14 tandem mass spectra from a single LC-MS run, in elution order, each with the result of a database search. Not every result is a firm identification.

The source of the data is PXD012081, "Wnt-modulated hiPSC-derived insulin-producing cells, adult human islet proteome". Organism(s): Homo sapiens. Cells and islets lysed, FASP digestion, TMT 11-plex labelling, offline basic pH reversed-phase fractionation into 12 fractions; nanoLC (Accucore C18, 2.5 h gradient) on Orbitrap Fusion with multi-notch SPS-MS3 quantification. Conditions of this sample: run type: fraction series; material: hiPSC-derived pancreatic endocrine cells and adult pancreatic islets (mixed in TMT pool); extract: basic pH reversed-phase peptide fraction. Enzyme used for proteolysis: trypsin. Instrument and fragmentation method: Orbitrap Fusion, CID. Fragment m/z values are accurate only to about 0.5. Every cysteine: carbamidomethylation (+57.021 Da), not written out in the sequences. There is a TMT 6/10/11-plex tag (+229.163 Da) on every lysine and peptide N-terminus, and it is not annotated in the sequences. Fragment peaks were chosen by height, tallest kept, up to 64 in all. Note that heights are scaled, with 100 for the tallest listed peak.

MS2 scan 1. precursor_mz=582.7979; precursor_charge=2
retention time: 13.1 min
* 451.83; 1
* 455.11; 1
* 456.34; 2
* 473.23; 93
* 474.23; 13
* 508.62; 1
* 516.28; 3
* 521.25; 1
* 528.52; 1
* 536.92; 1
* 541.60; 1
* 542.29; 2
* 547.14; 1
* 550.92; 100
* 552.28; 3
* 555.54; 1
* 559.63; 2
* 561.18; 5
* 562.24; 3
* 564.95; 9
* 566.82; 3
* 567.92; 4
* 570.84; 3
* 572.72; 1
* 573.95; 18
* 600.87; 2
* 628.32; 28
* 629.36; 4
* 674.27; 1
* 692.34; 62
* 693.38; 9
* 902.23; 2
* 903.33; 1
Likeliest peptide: TM(ox)VDPNSR, strong
Marked peaks:
* 456.34 = y4-NH3
* 473.23 = y4
* 474.23 = y4 13C
* 573.95 = p-H2O^2
* 692.34 = b4
* 693.38 = b4 13C

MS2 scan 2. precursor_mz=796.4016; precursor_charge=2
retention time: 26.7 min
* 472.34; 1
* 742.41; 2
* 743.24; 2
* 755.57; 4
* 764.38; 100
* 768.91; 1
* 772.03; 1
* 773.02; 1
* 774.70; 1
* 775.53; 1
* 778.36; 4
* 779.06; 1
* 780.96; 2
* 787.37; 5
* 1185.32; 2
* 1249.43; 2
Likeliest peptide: IEETM(ox)NQASPAR, strong
Marked peaks:
* 743.24 = y7
* 787.37 = p-H2O^2

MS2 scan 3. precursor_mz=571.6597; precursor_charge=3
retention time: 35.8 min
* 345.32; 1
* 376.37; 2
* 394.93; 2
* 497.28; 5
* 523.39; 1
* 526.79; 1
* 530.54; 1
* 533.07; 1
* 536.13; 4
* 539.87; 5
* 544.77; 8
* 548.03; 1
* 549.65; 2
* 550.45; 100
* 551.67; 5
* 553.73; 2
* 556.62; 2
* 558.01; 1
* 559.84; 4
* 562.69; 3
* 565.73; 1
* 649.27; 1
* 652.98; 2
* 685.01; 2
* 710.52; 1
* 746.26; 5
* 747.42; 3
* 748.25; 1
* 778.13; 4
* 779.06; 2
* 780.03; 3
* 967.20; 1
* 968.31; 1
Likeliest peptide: DKNM(ox)TCIK, strong
Marked peaks:
* 497.28 = y6-H2O^2
* 685.01 = y7^2

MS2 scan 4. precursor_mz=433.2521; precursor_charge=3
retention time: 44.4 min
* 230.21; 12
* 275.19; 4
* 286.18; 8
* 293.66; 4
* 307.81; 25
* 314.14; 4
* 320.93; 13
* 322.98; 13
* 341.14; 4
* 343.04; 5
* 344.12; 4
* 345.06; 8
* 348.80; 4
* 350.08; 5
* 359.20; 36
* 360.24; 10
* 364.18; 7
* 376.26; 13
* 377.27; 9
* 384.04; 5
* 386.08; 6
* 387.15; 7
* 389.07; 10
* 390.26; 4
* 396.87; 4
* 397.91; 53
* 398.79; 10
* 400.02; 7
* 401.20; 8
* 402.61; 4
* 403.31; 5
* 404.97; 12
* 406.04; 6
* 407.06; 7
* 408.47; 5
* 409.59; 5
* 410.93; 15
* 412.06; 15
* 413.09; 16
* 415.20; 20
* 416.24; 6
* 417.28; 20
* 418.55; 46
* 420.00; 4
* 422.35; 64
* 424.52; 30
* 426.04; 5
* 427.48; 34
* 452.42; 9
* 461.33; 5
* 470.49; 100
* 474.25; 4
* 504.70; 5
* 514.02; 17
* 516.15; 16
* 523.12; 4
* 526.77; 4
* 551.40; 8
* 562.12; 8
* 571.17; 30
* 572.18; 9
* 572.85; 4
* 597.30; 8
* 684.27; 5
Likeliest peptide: RVELPDSPR, very strong
Marked peaks:
* 307.81 = b3^2
* 359.20 = y3
* 360.24 = y3 13C
* 413.09 = b5^2
* 427.48 = p-H2O^3
* 470.49 = b6^2
* 474.25 = y4
* 514.02 = b7^2
* 571.17 = y5
* 572.18 = y5 13C
* 597.30 = b3-NH3
* 684.27 = y6

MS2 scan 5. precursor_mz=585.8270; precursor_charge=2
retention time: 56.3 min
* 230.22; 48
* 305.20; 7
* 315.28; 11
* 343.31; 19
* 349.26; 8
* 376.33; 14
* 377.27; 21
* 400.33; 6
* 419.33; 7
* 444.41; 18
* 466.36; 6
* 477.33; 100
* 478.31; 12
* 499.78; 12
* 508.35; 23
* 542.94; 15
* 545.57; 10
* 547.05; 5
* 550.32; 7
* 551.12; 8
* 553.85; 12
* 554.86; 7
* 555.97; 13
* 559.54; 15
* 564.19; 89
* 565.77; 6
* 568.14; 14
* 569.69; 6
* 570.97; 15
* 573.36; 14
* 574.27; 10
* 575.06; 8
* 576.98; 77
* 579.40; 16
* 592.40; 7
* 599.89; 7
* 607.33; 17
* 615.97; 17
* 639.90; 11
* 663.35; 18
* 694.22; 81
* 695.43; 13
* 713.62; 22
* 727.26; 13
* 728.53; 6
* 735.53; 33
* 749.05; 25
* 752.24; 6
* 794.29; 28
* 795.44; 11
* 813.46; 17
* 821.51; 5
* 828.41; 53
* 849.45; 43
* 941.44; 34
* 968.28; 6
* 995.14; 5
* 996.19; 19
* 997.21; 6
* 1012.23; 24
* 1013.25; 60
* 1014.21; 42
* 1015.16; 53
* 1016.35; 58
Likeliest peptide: LTYQNFR, very strong
Marked peaks:
* 305.20 = y2-NH3
* 315.28 = a1
* 343.31 = b1
* 419.33 = y3-NH3
* 444.41 = b2
* 564.19 = y4
* 576.98 = p-H2O^2
* 579.40 = a3
* 607.33 = b3
* 727.26 = y5
* 735.53 = b4
* 821.51 = a5
* 828.41 = y6
* 849.45 = b5

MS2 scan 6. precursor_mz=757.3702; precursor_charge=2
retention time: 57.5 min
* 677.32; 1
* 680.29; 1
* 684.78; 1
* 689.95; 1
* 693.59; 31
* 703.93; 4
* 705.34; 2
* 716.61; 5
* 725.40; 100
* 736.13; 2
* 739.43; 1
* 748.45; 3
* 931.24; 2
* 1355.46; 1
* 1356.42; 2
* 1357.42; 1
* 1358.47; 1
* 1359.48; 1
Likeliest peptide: LTNFPEM(ox)M(ox)NR, weak
Marked peaks:
* 705.34 = b4
* 748.45 = p-H2O^2

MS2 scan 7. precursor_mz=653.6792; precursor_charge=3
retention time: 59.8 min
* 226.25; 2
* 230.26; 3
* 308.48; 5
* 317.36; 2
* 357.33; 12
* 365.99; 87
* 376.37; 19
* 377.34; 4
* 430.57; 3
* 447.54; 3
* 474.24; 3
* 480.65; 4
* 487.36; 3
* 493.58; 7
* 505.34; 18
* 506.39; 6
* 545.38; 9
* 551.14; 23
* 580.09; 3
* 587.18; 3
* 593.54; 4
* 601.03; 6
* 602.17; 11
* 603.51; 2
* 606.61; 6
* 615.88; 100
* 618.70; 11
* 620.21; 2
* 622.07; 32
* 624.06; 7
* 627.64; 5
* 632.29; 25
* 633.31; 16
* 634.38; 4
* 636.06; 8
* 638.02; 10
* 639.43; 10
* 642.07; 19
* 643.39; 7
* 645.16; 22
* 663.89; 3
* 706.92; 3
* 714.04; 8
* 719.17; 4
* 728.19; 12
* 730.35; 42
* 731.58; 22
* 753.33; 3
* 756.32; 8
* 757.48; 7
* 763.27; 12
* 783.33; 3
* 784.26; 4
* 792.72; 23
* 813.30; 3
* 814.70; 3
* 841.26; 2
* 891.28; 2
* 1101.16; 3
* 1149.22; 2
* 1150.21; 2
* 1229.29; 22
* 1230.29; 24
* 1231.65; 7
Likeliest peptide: HLYIGGDDEPQEK, very strong
Marked peaks:
* 365.99 = y4^2
* 376.37 = y1
* 377.34 = y1 13C
* 505.34 = y2
* 506.39 = y2 13C
* 545.38 = y7^2
* 551.14 = b8^2
* 602.17 = y9^2
* 643.39 = b3
* 663.89 = b10^2
* 728.19 = b11^2
* 730.35 = y4
* 756.32 = b4
* 792.72 = b12^2
* 813.30 = b5
* 1229.29 = b9

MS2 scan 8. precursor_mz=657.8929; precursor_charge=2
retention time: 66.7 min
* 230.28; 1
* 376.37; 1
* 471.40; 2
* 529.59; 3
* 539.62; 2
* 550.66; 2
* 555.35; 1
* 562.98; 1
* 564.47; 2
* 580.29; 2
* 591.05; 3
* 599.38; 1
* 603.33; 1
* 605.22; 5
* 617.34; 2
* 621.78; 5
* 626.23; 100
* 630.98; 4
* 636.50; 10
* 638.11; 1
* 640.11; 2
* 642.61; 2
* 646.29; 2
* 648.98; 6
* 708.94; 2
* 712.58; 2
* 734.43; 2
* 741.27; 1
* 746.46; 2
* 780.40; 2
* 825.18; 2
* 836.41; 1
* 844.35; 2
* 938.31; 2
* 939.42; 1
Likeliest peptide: M(ox)LLLQPQAR, strong
Marked peaks:
* 648.98 = p-H2O^2
* 825.18 = y7
* 844.35 = b5

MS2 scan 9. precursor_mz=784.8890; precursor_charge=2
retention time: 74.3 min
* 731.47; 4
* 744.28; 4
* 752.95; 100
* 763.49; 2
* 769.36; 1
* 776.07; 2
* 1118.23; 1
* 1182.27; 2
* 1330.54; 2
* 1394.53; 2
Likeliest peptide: NM(ox)ITQYWPDR, weak
Marked peaks:
* 776.07 = p-H2O^2
* 1394.53 = b9

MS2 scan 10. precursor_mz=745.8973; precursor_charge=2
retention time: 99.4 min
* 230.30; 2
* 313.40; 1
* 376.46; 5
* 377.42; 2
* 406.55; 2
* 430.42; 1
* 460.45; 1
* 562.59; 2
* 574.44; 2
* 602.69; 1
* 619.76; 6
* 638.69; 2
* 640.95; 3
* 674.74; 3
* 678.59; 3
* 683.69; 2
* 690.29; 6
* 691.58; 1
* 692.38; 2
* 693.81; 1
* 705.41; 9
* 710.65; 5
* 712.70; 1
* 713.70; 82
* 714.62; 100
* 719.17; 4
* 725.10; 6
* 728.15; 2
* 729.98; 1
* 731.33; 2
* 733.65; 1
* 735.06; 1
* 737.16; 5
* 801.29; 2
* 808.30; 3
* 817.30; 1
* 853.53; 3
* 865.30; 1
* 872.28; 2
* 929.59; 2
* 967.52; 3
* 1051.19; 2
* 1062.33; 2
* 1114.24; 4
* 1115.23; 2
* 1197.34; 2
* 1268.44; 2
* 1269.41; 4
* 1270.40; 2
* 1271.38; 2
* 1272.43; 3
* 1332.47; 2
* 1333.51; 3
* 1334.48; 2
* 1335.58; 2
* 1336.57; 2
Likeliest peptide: M(ox)FNYAGWK, strong
Marked peaks:
* 376.46 = y1
* 562.59 = y2
* 690.29 = y4
* 853.53 = y5
* 967.52 = y6

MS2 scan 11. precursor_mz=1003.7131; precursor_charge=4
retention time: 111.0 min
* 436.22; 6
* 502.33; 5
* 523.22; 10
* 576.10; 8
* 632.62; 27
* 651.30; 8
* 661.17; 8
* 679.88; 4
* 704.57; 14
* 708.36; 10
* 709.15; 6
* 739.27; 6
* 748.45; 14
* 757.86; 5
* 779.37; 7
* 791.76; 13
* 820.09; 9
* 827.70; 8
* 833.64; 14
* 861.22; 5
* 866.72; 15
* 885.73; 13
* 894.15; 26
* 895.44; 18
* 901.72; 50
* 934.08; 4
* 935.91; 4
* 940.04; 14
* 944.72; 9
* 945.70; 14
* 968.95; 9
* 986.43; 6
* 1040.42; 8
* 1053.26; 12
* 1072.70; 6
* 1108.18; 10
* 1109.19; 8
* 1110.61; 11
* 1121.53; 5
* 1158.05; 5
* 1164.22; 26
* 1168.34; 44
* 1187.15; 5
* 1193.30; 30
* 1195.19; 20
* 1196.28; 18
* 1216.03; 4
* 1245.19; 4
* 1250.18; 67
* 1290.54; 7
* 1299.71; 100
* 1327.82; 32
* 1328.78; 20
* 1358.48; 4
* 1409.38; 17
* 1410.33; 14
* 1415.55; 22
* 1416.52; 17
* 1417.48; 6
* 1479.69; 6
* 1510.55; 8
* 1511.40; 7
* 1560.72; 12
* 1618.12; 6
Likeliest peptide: KATEDFLGSSSGYSSEDDYVGYSDVDQQSSSSR, very strong
Marked peaks:
* 436.22 = y4
* 502.33 = b5^2
* 523.22 = y5
* 632.62 = b7^2
* 651.30 = y6
* 679.88 = y12^2
* 704.57 = b9^2
* 708.36 = y13^2
* 757.86 = y14^2
* 779.37 = y7
* 791.76 = b11^2
* 820.09 = b12^2
* 894.15 = y8
* 901.72 = b13^2
* 944.72 = b14^2
* 945.70 = y17-NH3^2 or y17-H2O^2
* 986.43 = b5-NH3
* 1053.26 = b16^2 or y19-H2O^2
* 1108.18 = y10
* 1109.19 = y10 13C
* 1110.61 = b17^2
* 1168.34 = b18^2
* 1187.15 = y21^2
* 1195.19 = y11
* 1196.28 = y11 13C
* 1216.03 = y22^2
* 1327.82 = b21^2
* 1358.48 = y12
* 1409.38 = b22^2
* 1415.55 = y13
* 1416.52 = y13 13C
* 1618.12 = y30-H2O^2

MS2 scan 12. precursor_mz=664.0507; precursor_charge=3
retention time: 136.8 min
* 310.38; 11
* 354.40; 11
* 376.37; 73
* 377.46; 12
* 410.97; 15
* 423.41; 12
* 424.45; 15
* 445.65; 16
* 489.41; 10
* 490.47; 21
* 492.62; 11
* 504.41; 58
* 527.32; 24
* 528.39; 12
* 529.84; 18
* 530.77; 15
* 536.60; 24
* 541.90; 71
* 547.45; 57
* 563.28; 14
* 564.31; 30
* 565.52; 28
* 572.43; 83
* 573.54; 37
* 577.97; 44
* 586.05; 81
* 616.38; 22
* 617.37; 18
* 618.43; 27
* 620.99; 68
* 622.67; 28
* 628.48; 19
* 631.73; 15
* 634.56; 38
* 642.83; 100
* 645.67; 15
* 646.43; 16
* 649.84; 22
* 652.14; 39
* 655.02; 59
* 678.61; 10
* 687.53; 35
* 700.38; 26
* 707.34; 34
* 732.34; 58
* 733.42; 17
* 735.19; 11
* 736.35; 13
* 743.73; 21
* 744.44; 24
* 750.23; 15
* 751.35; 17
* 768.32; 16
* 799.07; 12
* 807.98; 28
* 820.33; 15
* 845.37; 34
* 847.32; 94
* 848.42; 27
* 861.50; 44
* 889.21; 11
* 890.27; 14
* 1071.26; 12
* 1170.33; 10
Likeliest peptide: TLQQFPGGSIDLQK, very strong
Marked peaks:
* 376.37 = y1
* 377.46 = y1 13C
* 423.41 = y5^2
* 504.41 = y2
* 529.84 = b8^2
* 572.43 = b3 or y9^2
* 620.99 = b10-H2O^2
* 687.53 = b11^2
* 700.38 = b4
* 732.34 = y4
* 733.42 = y4 13C
* 799.07 = b13-H2O^2
* 807.98 = b13^2
* 845.37 = y5
* 847.32 = b5
* 848.42 = b5 13C

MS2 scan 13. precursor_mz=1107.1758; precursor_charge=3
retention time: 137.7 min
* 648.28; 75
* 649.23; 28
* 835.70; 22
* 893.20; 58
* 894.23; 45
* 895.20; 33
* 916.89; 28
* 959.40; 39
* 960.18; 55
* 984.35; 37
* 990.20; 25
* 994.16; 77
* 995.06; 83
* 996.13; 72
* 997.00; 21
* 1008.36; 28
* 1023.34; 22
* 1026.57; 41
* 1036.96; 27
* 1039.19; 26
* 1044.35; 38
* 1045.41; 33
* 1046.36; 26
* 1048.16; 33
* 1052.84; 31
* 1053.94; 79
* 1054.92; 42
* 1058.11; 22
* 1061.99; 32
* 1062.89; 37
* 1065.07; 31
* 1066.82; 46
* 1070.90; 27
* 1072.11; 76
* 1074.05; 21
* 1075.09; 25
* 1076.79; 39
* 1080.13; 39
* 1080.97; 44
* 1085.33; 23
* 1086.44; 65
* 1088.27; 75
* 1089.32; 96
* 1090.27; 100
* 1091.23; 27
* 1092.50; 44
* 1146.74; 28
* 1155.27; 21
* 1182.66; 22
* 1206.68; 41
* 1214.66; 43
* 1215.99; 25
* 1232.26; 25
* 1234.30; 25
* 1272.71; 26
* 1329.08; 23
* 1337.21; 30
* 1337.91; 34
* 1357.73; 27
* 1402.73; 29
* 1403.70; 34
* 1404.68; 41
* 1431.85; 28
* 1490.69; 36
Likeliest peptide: IGSSNM(ox)GPVGSGISGGMGSM(ox)NSVTGGMGMGLDR, weak / IGSSNM(ox)GPVGSGISGGM(ox)GSMNSVTGGMGMGLDR, weak
Marked peaks for the first candidate:
* 648.28 = y6
* 649.23 = y6 13C
* 893.20 = y9
* 959.40 = y20^2
* 994.16 = y10
* 1044.35 = y22^2
* 1070.90 = b21^2
* 1088.27 = b9 or y23^2
* 1214.66 = y26^2
* 1232.26 = b11

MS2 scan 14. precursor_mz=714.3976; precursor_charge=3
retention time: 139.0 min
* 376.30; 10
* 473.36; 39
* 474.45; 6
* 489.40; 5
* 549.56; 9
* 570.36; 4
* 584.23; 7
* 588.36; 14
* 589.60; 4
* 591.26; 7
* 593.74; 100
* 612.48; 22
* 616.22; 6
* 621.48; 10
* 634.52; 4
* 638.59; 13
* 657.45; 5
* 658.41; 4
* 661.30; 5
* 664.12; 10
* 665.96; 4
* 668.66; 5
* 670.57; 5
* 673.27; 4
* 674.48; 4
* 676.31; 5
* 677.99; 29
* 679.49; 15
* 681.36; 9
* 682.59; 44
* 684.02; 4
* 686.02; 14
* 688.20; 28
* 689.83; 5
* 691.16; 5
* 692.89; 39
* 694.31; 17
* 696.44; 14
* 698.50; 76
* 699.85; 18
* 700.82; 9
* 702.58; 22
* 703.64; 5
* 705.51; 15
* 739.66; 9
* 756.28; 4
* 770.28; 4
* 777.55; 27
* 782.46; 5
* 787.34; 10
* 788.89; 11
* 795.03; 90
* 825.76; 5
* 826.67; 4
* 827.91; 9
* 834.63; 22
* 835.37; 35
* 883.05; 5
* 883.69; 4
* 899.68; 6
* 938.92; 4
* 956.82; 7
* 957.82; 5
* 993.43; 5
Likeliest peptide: HADALAAFASGLAQDPK, strong
Marked peaks:
* 376.30 = y1
* 473.36 = y2
* 474.45 = y2 13C
* 549.56 = b9^2 or y9-H2O^2
* 570.36 = y3-H2O
* 588.36 = y3
* 612.48 = b11-H2O^2
* 621.48 = b11^2
* 677.99 = b12^2
* 777.55 = b14^2
* 787.34 = y5
* 795.03 = y14^2
* 835.37 = b15^2